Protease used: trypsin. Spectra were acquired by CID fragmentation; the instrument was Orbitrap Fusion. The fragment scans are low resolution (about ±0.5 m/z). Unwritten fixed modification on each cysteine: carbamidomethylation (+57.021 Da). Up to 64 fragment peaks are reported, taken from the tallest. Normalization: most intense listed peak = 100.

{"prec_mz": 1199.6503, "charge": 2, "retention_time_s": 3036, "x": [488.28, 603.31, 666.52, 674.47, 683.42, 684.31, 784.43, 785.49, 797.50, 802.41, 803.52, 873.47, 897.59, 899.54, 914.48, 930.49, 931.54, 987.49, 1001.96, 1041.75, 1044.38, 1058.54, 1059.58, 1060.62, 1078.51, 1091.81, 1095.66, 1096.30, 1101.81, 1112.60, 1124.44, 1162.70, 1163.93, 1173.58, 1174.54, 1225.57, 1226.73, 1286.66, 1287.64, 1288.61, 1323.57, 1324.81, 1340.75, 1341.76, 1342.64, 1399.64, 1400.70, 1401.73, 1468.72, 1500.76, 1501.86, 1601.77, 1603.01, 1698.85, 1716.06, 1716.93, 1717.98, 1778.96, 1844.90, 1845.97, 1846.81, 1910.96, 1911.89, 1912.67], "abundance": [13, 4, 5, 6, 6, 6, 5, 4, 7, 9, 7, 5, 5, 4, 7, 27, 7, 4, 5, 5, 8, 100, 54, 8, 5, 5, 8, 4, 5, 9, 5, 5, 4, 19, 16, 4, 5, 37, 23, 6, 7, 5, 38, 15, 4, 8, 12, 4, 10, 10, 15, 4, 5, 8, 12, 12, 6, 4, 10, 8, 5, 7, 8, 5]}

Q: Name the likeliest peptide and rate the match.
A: VVLNKENTTIIDGAGAQADIEAR
Estimated confidence: 99%

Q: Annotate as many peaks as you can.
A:
y4: 488.28
y5: 603.31
b6-NH3: 666.52
y6: 674.47
b6: 683.42
y7-H2O: 784.43
b7: 797.50
y7: 802.41
y8: 873.47
y9: 930.49
y9 M+1: 931.54
y11: 1058.54
y11 M+1: 1059.58
b10-NH3: 1095.66
b10: 1112.60
y12: 1173.58
y12 M+1: 1174.54
b11: 1225.57
y13: 1286.66
y13 M+1: 1287.64
b12: 1340.75
b12 M+1: 1341.76
y14: 1399.64
b14: 1468.72
y15: 1500.76
y16: 1601.77
y17-NH3: 1698.85
y17: 1716.06
y17 M+1: 1716.93
b18-NH3: 1778.96
y18: 1844.90
y18 M+1: 1845.97
b19: 1910.96
b19 M+1: 1911.89

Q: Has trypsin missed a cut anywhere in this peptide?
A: missed=1; after K5.

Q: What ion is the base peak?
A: For m/z 1058.54, the assignment is y11: the last 11 residues (GAGAQADIEAR), charge 1+.

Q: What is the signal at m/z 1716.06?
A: That peak, m/z 1716.06, is y17: the last 17 residues (NTTIIDGAGAQADIEAR), charge 1+.